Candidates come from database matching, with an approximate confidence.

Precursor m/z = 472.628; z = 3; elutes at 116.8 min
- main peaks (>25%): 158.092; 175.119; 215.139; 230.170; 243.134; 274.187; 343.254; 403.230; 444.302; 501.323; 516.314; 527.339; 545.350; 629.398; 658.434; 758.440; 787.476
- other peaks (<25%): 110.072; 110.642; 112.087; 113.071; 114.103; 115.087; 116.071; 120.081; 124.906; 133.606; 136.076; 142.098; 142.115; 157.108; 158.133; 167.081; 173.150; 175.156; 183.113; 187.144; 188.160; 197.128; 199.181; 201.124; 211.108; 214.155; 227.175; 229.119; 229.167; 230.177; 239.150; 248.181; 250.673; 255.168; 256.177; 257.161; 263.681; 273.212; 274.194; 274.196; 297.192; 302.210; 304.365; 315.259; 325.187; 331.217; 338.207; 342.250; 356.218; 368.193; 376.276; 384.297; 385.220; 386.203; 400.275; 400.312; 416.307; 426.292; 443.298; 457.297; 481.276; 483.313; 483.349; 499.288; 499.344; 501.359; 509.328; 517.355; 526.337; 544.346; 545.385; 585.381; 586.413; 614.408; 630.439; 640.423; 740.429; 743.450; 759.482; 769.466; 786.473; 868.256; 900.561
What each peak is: y1 +R 175.12; y2 +V 274.19; y3 +E 403.23; y4 +L 516.31; y5 +L 629.40; y6 +E 758.44; b1 +[TMT6plex]-L 343.25; b2 +T 444.30; b3 +T 545.35; b4 +L 658.43; b5 +E 787.48; b6 +L 900.56; y1-H2O 157.11; y1-NH3 158.09; y2-H2O 256.18; y2-NH3 257.16; y3-H2O 385.22; y3-NH3 386.20; y4-NH3 499.29; y6-H2O 740.43; b2-H2O 426.29; b3-H2O 527.34; b4-H2O 640.42; b5-H2O 769.47; a1 315.26; a2 416.31; a3 517.36; a4 630.44; a5 759.48; int TL-CO 187.14; int TL-H2O 197.13; int LL-CO 199.18; int EV-CO 201.12; int EV-H2O 211.11; int TL 215.14; int LL 227.18; int EV 229.12; int LE 243.13; int LEL-H2O 338.21; int LEL 356.22; imm. R-NH3 112.09; whole tag 230.17
Suggested sequence: [TMT6plex]-LTTLELLEVR, probability 99%
Modifications: a TMT 6/10/11-plex tag on the N-terminus
Elemental formula: C61[13C]4H115N14[15N]O19
Theoretical neutral mass: 1414.8598 Da
Matched intensity: 80%
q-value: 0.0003
Taxon: Homo sapiens

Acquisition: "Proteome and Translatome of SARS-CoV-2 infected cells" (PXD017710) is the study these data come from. This sample is of Homo sapiens origin. Conditions of this sample: run type: fraction series; material: cells; fraction: 5. Enzyme used for proteolysis: trypsin. How were the spectra acquired? On Q Exactive HF, using HCD.